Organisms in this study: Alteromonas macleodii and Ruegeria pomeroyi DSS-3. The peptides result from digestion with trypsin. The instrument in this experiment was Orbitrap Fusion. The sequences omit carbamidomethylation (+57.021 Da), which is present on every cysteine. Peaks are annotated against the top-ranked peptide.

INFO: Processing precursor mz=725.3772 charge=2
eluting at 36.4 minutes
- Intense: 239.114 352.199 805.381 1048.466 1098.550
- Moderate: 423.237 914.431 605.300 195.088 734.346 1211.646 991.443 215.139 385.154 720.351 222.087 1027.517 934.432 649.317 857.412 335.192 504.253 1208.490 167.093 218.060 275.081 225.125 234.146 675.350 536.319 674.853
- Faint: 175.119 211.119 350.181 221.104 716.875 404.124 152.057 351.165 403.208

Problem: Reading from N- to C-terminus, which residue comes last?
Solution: K = lysine.

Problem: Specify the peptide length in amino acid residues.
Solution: Number of residues: 14.

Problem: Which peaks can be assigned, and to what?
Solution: 234.15 y2 +SK | 335.19 y3 +T | 649.32 y6 +AQD | 720.35 y7 +A | 857.41 y8 +H | 914.43 y9 +G | 1027.52 y10 +L | 1098.55 y11 +A | 1211.65 y12 +I | 674.85 y13^2 +H | 239.11 b2 +TH | 352.20 b3 +I | 423.24 b4 +A | 536.32 b5 +L | 221.10 b2-H2O | 211.12 a2 | 167.09 GH-CO internal | 195.09 GH internal | 675.35 y13^2 isotope

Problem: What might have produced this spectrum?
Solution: {"THIALGHAAQDTSK": 0.99}
Further peaks fit a co-eluting peptide: ELCGGEAETTNNR [z=2] - 175.12 y1 | 403.21 y3 | 504.25 y4 | 605.30 y5 | 734.35 y6 | 805.38 y7 | 991.44 y9 | 1048.47 y10 | 1208.49 y11